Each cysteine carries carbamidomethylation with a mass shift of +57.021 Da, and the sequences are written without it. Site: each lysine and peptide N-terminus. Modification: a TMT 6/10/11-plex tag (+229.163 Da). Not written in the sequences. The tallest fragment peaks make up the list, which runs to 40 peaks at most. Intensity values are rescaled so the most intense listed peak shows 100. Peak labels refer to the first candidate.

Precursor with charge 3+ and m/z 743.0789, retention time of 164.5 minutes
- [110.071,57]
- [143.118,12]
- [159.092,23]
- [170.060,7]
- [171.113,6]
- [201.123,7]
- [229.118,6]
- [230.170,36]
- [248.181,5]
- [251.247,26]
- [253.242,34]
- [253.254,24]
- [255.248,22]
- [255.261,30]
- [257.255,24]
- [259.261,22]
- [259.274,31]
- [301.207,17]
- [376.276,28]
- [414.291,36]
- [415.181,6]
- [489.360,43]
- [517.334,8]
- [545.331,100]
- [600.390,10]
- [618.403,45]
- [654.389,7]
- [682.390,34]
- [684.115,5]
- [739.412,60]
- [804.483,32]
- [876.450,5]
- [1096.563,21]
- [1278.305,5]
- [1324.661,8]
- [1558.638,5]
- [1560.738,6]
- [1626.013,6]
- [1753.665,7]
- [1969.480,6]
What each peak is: 376.28 y1, 489.36 y2, 618.40 y3, 804.48 y4, 301.21 b1, 414.29 b2, 545.33 b3, 682.39 b4, 739.41 b5, 1096.56 b8, 600.39 y3-H2O, 517.33 a3, 143.12 internal GI-CO, 171.11 internal GI, 201.12 internal DI-CO, 229.12 internal DI, 415.18 internal GIED, 110.07 H immonium, 159.09 W immonium, 230.17 intact tag
Candidate peptides: {"ALMHGIEDIDVWELK": "99%"}
Elemental formula: C96[13C]8H165N21[15N]2O28S
Error: +1.1 ppm
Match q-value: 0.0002
Measured neutral mass: 2226.215 Da
Stretches of unproven order: I6-D8, I9-V11

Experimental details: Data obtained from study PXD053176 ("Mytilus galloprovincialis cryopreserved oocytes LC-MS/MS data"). Sample origin: Mytilus galloprovincialis. Sample details: material: oocytes; multiplexed conditions: seawater control, DMSO 1.5 M, ethylene glycol 1.5 M, each cryoprotectant with flash freezing or monitored slow freezing; fraction: 6. The protease used was trypsin. Acquired on LTQ Orbitrap Elite.